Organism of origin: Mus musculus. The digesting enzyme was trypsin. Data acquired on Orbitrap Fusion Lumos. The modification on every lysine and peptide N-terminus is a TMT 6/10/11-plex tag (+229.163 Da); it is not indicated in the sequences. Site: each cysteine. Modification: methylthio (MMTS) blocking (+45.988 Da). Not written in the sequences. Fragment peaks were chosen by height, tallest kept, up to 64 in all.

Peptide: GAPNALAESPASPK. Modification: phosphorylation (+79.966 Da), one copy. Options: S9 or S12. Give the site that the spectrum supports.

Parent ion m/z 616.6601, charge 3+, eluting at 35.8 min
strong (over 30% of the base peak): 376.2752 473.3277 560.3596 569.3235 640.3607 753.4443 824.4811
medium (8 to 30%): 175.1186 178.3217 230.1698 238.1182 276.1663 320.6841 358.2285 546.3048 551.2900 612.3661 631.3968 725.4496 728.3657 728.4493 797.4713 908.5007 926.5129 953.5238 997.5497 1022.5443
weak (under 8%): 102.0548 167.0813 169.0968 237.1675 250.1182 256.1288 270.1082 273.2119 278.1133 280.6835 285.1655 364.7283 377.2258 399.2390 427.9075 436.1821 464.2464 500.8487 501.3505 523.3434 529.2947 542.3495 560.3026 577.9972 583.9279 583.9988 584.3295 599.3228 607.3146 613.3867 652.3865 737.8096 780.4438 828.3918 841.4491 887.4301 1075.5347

The residue carrying it is S9: GAPNALAES(ph)PASPK. Supporting ion data: y3 at 560.3596, y4 at 631.3968 and y5 at 728.4493. Fit: S9, not S12.

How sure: 0.99
What each peak is: y1 376.2752 | y2 473.3277 | y2++ 237.1675 | y3 560.3596 | y3++ 280.6835 | y4 631.3968 | y5 728.4493 | y5++ 364.7283 | b2 358.2285 | b4 569.3235 | b5 640.3607 | b6 753.4443 | b7 824.4811 | b8 953.5238 | y3-H2O 542.3495 | y4-H2O 613.3867 | y6-H3PO4 797.4713 | y6-H3PO4++ 399.2390 | y7-H3PO4 926.5129 | y8-H3PO4 997.5497 | b9-H3PO4 1022.5443 | a5 612.3661 | a6 725.4496 | parent-H3PO4+++ 583.9988 | AP internal 169.0968 | PAS-H2O internal 238.1182 | PAS internal 256.1288 | immonium E 102.0548 | tag ion 230.1698 | parent-H3PO4+++ 13C 584.3295